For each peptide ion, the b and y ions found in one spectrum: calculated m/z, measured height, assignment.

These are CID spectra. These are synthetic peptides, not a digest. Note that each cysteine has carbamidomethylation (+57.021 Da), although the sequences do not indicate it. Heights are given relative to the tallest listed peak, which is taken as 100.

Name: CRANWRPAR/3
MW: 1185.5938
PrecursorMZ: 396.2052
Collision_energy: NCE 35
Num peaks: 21
159.0732 9 b2^2
172.1080 7 y3^2
175.1190 20 y1
246.1561 7 y2
250.1586 2 y4^2
317.1390 13 b2
343.1983 100 y5^2
343.2088 100 y3
388.1761 10 b3
400.2197 4 y6^2
422.7034 31 b6^2
435.7383 55 y7^2
471.2298 7 b7^2
499.3099 8 y4
502.2191 28 b4
506.7483 31 b8^2
513.7888 2 y8^2
688.2984 7 b5
799.4322 1 y6
870.4693 1 y7
941.4523 1 b7

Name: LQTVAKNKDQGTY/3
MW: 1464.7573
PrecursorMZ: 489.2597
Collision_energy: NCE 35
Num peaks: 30
182.0812 5 y1
242.1499 15 b2
283.1288 1 y2
321.2027 1 b6^2
340.1503 1 y3
343.1976 2 b3
356.1690 1 y6^2
378.2242 1 b7^2
413.1905 1 y7^2
442.2660 1 b4
442.2716 1 b8^2
468.2089 5 y4
499.7851 2 b9^2
512.7565 6 y9^2
513.3031 6 b5
562.2908 7 y10^2
563.8144 1 b10^2
583.2358 1 y5
592.3251 1 b11^2
612.8146 100 y11^2
641.3981 1 b6
642.8489 17 b12^2
676.8439 8 y12^2
711.3308 1 y6
755.4410 1 b7
825.3737 1 y7
953.4687 1 y8
1024.5059 1 y9
1126.6215 1 b10
1183.6429 1 b11

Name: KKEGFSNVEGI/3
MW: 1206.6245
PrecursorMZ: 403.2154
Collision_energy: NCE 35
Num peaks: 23
129.1022 1 b2^2
132.1019 3 y1
189.1234 13 y2
193.6235 1 b3^2
222.1343 1 b4^2
257.1972 1 b2
295.6685 1 b5^2
318.1660 2 y3
339.1845 1 b6^2
386.2398 1 b3
396.2060 1 b7^2
417.2344 1 y4
443.2613 1 b4
445.7402 9 b8^2
510.2614 92 b9^2
531.2773 2 y5
538.7722 100 b10^2
590.3297 1 b5
618.3093 1 y6
677.3617 1 b6
765.3777 1 y7
791.4046 1 b7
822.3992 1 y8

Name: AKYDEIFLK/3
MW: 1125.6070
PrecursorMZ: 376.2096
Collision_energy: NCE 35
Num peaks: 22
147.1128 4 y1
200.1394 5 b2
204.1363 10 y3^2
239.6185 3 b4^2
260.1969 17 y2
260.6783 17 y4^2
304.1397 14 b5^2
325.1996 1 y5^2
360.6818 23 b6^2
407.2653 100 y3
434.2160 3 b7^2
464.2448 11 y7^2
478.2296 4 b4
490.7580 2 b8^2
520.3494 20 y4
528.2922 4 y8^2
607.2722 35 b5
649.3920 2 y5
720.3563 5 b6
764.4189 1 y6
867.4247 1 b7
927.4822 1 y7

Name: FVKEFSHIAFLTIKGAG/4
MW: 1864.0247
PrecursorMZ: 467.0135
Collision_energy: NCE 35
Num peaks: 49
147.0764 1 y2
188.1232 1 b3^2
204.0979 1 y3
223.1421 6 y5^2
247.1441 8 b2
273.6659 25 y6^2
292.4852 1 b7^3
326.1787 2 b5^2
330.1799 4 b8^3
330.2080 4 y7^2
332.1928 23 y4
353.8589 5 b9^3
375.2391 2 b3
376.5573 3 y11^3
402.8817 5 b10^3
403.7422 3 y8^2
438.2242 20 b7^2
439.2607 13 y9^2
440.5764 9 b11^3
445.2769 54 y5
474.2590 14 b12^3
494.7662 3 b8^2
504.2816 5 b4
530.2847 11 b9^2
540.3032 1 y15^3
546.3246 45 y6
554.6520 4 b14^3
564.3322 3 y11^2
573.3260 2 y16^3
573.6591 2 b15^3
597.3382 17 b16^3
603.8190 69 b10^2
607.8482 2 y12^2
651.3501 3 b5
659.4086 1 y7
660.3610 100 b11^2
681.3824 1 y13^2
710.8848 18 b12^2
738.3821 4 b6
745.9037 1 y14^2
767.4268 7 b13^2
806.4771 1 y8
809.9512 1 y15^2
831.4743 1 b14^2
859.4854 7 y16^2
875.4410 1 b7
877.5142 1 y9
1059.5621 1 b9
1206.6306 1 b10

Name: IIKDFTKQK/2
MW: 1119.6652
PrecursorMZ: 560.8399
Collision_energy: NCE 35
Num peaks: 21
227.1754 9 b2
275.1714 5 y2
309.1865 1 b5^2
326.1949 1 y5^2
355.2704 3 b3
383.7083 1 y6^2
403.2664 4 y3
423.7578 1 b7^2
447.7558 100 y7^2
470.2973 15 b4
487.7871 5 b8^2
504.2979 34 y8^2
504.3140 34 y4
617.3657 5 b5
651.3824 23 y5
718.4134 5 b6
766.4094 56 y6
846.5084 13 b7
894.5043 59 y7
974.5670 8 b8
1007.5884 2 y8

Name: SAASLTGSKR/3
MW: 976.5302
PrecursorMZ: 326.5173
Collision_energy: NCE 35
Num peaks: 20
152.1106 1 y2^2
159.0764 11 b2
175.1190 1 y1
224.1373 1 y4^2
230.1135 1 b3
274.6612 1 y5^2
303.2139 1 y2
317.1456 3 b4
331.2032 1 y6^2
374.7192 7 y7^2
390.2459 1 y3
402.2165 1 b9^2
410.2378 100 y8^2
430.2296 1 b5
445.7563 4 y9^2
447.2674 1 y4
531.2773 1 b6
548.3151 1 y5
588.2988 1 b7
661.3992 1 y6

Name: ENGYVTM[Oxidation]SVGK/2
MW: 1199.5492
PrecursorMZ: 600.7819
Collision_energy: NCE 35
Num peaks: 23
204.1343 15 y2
244.0928 4 b2
269.1387 1 y5^2
301.1143 1 b3
303.2027 4 y3
369.1967 1 y7^2
390.2347 16 y4
450.7284 3 y8^2
464.1776 7 b4
479.2391 9 y9^2
536.2606 2 y10^2
537.2701 27 y5
563.2460 8 b5
638.3178 100 y6
664.2937 1 b6
737.3862 64 y7
811.3291 1 b7
898.3611 1 b8
900.4495 8 y8
957.4710 15 y9
997.4295 6 b9
1054.4509 2 b10
1071.5139 1 y10

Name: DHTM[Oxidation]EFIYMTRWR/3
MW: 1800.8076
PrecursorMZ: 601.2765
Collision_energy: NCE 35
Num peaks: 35
175.1190 3 y1
181.1028 1 y2^2
251.0917 1 b4^2
253.0931 41 b2
259.1533 1 y3^2
309.6772 1 y4^2
315.6130 1 b5^2
354.1408 6 b3
361.1983 2 y2
375.1974 2 y5^2
389.1472 1 b6^2
445.6893 1 b7^2
456.7291 9 y6^2
513.2711 2 y7^2
517.2994 1 y3
527.2209 7 b8^2
586.8053 8 y8^2
592.7412 13 b9^2
618.3470 3 y4
630.2188 1 b5
643.2650 1 b10^2
651.3266 1 y9^2
721.3156 4 b11^2
724.8443 79 y10^2
749.3875 2 y5
775.3682 100 y11^2
814.3552 3 b12^2
890.3713 1 b7
912.4509 1 y6
1025.5349 1 y7
1053.4346 1 b8
1172.6034 1 y8
1184.4751 1 b9
1285.5228 1 b10
1301.6460 1 y9

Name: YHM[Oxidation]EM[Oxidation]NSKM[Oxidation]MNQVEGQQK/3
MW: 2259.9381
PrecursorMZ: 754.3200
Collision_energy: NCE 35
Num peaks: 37
230.6293 1 y4^2
275.1714 2 y2
289.1074 1 b4^2
295.1506 1 y5^2
301.1295 40 b2
403.2299 2 y3
448.1649 10 b3
460.2514 22 y4
463.1626 1 b7^2
465.7356 1 y8^2
527.2101 1 b8^2
531.2559 1 y9^2
577.2075 4 b4
589.2940 21 y5
600.7277 2 b9^2
604.7736 3 y10^2
666.2480 6 b10^2
668.8210 6 y11^2
688.3624 24 y6
712.3370 50 y12^2
723.2695 11 b11^2
724.2429 12 b5
769.3585 2 y13^2
787.2988 11 b12^2
816.4210 7 y7
838.2858 8 b6
925.3179 4 b7
929.8650 1 b15^2
930.4639 14 y8
980.9152 100 y16^2
1049.4447 3 y17^2
1053.4128 3 b8
1061.5044 12 y9
1200.4482 1 b9
1208.5398 5 y10
1336.6348 1 y11
1445.5316 1 b11

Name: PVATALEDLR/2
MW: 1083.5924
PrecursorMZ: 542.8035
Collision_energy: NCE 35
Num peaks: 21
175.1190 3 y1
197.1284 21 b2
268.1656 16 b3
288.2030 73 y2
323.1819 1 y5^2
369.2133 11 b4
403.2299 8 y3
409.2243 1 y7^2
440.2504 13 b5
444.7429 1 y8^2
494.2771 1 y9^2
532.2725 16 y4
553.3344 7 b6
645.3566 32 y5
682.3770 4 b7
716.3937 27 y6
797.4039 64 b8
817.4414 32 y7
888.4785 100 y8
910.4880 2 b9
987.5469 7 y9

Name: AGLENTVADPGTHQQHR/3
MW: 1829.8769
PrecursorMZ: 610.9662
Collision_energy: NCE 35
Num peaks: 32
175.1190 1 y1
242.1499 2 b3
312.1779 1 y2
353.1806 1 y5^2
371.1925 4 b4
432.2152 1 y7^2
440.2365 1 y3
480.7415 100 y8^2
485.2354 2 b5
538.2550 5 y9^2
568.2950 8 y4
573.7736 32 y10^2
586.2831 3 b6
623.3078 18 y11^2
673.8316 13 y12^2
685.3515 3 b7
696.3311 1 b14^2
705.3539 1 y5
730.8531 26 y13^2
756.3887 1 b8
795.3744 15 y14^2
806.4016 1 y6
828.8899 1 b16^2
851.9164 3 y15^2
871.4156 14 b9
880.4272 1 y16^2
960.4758 3 y8
968.4683 1 b10
1025.4899 1 b11
1075.5028 1 y9
1146.5399 1 y10
1391.6550 1 b14